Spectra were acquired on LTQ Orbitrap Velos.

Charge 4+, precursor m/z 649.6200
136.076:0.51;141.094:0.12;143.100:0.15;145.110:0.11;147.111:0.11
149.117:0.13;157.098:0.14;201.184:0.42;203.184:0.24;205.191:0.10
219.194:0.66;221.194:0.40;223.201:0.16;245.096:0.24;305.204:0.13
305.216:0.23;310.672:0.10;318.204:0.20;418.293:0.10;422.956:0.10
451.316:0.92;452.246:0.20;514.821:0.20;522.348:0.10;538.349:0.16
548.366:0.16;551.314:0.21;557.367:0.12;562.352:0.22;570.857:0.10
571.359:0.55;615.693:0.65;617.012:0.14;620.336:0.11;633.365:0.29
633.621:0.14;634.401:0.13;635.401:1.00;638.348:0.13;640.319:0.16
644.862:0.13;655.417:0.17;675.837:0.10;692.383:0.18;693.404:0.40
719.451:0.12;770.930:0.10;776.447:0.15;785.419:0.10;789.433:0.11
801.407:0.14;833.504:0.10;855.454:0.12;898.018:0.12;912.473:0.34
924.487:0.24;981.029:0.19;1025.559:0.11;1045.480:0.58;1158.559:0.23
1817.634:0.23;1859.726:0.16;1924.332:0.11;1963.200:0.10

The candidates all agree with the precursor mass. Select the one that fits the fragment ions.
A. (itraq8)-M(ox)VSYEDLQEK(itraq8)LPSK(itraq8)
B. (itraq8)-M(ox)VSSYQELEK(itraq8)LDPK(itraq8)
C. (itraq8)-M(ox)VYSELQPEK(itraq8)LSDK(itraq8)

(itraq8)-M(ox)VSYEDLQEK(itraq8)LPSK(itraq8), choice A. Matches among the b and y ions: 16 for A, 5 for B and 6 for C.

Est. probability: 0.99
Fragment ions:
- 136.076: Imm-Y
- 305.216: whole tag
- 318.204: y3^2+
- 451.316: y1
- 452.246: b1
- 538.349: y2
- 551.314: b2
- 620.336: b3-18
- 633.621: prec-64^4+
- 635.401: y3
- 638.348: b3
- 655.417: y6^2+
- 719.451: y7^2+
- 801.407: b4
- 833.504: y9^2+
- 898.018: y10^2+
- 924.487: b10^2+
- 981.029: b11^2+
- 1045.480: b6
- 1158.559: b7